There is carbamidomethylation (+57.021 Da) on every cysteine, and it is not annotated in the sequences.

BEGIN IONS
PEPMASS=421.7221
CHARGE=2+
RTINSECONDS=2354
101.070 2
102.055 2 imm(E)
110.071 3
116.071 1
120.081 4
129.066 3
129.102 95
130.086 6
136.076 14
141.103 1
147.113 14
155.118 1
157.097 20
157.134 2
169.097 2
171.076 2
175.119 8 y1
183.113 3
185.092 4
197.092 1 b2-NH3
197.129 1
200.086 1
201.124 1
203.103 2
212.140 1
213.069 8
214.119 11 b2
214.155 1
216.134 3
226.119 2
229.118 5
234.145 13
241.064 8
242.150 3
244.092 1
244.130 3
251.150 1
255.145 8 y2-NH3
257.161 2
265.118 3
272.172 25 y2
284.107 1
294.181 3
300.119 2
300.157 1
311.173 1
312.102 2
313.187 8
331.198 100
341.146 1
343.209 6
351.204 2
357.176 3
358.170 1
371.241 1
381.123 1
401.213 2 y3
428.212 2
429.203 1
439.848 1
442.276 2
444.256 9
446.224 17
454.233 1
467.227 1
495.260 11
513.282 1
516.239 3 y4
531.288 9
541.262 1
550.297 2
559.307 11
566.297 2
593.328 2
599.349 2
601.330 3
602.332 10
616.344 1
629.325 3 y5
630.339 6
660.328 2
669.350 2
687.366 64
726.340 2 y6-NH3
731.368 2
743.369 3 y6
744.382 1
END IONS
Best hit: VNLDEPR 90%
Modifications: none; Formula: C35H59N11O13; Explained intensity: 11%; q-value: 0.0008; Protein match: Sideroflexin (g.49915, A0A1B6ESI5)
Likely interfering peptide: GVGAIDPSK (2+, m/z 422.23): y1 147.113, b2 157.097, y2 234.145, y3 331.198, y4 446.224, y5 559.307, y7 687.366

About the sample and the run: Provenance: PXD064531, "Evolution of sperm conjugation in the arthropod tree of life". Sample details: organism: Cuerna striata; material: spermatostyles (pooled from several males); extract: SDS-PAGE gel slice, in-gel tryptic digest; fraction: gel slice 3. The protease used was trypsin. The experiment used Orbitrap Fusion Lumos as its mass spectrometer.